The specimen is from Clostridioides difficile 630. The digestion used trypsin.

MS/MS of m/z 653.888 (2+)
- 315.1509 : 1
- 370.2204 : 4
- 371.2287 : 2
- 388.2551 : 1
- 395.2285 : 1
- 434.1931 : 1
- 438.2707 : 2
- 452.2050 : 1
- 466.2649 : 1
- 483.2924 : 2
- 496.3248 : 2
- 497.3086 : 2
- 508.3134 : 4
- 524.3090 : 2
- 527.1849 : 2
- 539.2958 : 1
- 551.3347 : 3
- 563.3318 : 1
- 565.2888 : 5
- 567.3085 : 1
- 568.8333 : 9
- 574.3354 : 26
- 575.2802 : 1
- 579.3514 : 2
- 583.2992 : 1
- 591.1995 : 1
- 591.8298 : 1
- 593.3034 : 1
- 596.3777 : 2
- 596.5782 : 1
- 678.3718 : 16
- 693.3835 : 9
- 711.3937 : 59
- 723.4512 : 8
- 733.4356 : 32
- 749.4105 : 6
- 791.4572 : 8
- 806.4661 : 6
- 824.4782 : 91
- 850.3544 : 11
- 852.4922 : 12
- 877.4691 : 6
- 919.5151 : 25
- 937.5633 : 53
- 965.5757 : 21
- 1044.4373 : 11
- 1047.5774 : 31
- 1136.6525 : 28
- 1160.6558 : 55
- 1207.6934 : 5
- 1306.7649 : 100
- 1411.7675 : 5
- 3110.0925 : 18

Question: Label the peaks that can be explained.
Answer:
* 371.2287 = y3-17
* 388.2551 = y3
* 452.2050 = int. HWQ
* 466.2649 = b5-17
* 483.2924 = b5
* 565.2888 = int. LHWQ
* 568.8333 = y9^2
* 574.3354 = y4
* 579.3514 = b6-17
* 596.3777 = b6
* 711.3937 = y5
* 733.4356 = b7
* 824.4782 = y6
* 919.5151 = b8
* 937.5633 = y7
* 1047.5774 = b9
* 1136.6525 = y9
* 1160.6558 = b10
* 1207.6934 = y10
* 1306.7649 = p

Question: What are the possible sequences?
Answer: VAAQILHWQLK
Match confidence: very high

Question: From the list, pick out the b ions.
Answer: b5, b6, b7, b8, b9 and b10.

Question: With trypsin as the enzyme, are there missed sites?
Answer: Missed cleavages: none.